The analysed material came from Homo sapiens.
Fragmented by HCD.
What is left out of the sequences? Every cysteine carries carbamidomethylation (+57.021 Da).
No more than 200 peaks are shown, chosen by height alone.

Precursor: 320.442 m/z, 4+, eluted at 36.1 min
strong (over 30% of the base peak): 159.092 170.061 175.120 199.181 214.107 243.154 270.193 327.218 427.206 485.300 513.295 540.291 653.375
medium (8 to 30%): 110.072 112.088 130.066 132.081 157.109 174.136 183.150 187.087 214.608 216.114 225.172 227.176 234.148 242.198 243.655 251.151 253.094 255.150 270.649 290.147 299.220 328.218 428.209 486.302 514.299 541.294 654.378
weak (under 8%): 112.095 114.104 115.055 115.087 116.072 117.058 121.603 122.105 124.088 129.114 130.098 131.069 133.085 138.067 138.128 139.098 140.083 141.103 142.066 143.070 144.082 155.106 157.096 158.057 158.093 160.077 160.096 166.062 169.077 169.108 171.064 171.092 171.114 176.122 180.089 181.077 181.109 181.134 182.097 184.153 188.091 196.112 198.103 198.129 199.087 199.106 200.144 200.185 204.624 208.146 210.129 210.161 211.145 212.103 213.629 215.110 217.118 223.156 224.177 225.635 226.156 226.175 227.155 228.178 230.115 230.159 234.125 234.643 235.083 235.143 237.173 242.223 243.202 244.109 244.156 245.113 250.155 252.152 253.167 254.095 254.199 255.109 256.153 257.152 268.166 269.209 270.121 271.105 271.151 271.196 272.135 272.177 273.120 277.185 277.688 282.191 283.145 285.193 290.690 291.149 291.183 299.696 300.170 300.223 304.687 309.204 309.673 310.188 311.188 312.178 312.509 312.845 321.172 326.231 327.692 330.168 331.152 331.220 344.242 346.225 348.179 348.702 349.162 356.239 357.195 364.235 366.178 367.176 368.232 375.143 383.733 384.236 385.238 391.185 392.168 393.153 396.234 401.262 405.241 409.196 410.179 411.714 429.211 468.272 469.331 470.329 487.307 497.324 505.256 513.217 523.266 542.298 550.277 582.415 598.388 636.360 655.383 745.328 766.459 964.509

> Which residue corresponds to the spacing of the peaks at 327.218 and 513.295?
For a gap of 186.077, the match is tryptophan (W), with residue mass 186.079.

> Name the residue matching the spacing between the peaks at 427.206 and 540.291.
The separation is 113.085, consistent with leucine or isoleucine (L/I) at residue mass 113.084.

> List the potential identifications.
RLGWILIHDR
Chance of being right: 0.99

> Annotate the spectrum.
110.072 imm H | 112.088 imm R-NH3 | 129.114 a1 | 155.106 b3-H2O²⁺ | 157.109 y1-H2O | 158.093 y1-NH3 | 159.092 imm W | 160.096 imm W M+1 | 171.114 int(LG) | 175.120 y1 | 176.122 y1 M+1 | 199.181 int(IL-CO) | 200.185 int(IL-CO) M+1 | 214.107 y3²⁺ | 214.608 y3²⁺ M+1 | 215.110 y3²⁺ M+2 | 216.114 int(GW-CO) | 217.118 int(GW-CO) M+1 | 223.156 int(IH-CO) | 227.176 int(IL) | 228.178 int(IL) M+1 | 242.198 a2 | 243.202 a2 M+1 | 244.109 int(GW) | 245.113 int(GW) M+1 | 251.151 int(IH) | 252.152 int(IH) M+1 | 253.094 int(HD) | 253.167 b2-NH3 | 254.095 int(HD) M+1 | 257.152 b4²⁺ | 270.193 b2 | 270.649 y4²⁺ | 271.151 y4²⁺ M+1 | 272.135 y2-H2O | 272.177 int(WI-CO) | 273.120 y2-NH3 | 290.147 y2 | 291.149 y2 M+1 | 299.220 a3 | 300.170 int(WI) | 300.223 a3 M+1 | 304.687 b5-H2O²⁺ | 309.204 b3-H2O | 310.188 b3-NH3 | 327.218 b3 | 357.195 int(LGW) | 364.235 int(LIH) | 366.178 int(IHD) | 383.733 y6²⁺ | 409.196 y3-H2O | 410.179 y3-NH3 | 427.206 y3 | 428.209 y3 M+1 | 429.211 y3 M+2 | 485.300 a4 | 486.302 a4 M+1 | 487.307 a4 M+2 | 513.295 b4 | 514.299 b4 M+1 | 523.266 y4-NH3 | 540.291 y4 | 541.294 y4 M+1 | 542.298 y4 M+2 | 653.375 y5 | 654.378 y5 M+1 | 655.383 y5 M+2 | 766.459 y6

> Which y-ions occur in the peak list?
y1, y2, y3, y4, y5 and y6.

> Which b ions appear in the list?
b2, b3 and b4.

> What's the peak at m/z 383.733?
m/z 383.733, ion y6²⁺, the last 6 residues (ILIHDR), charge 2+.

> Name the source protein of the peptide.
Tyrosine aminotransferase (TAT, P17735), residues 288 to 297.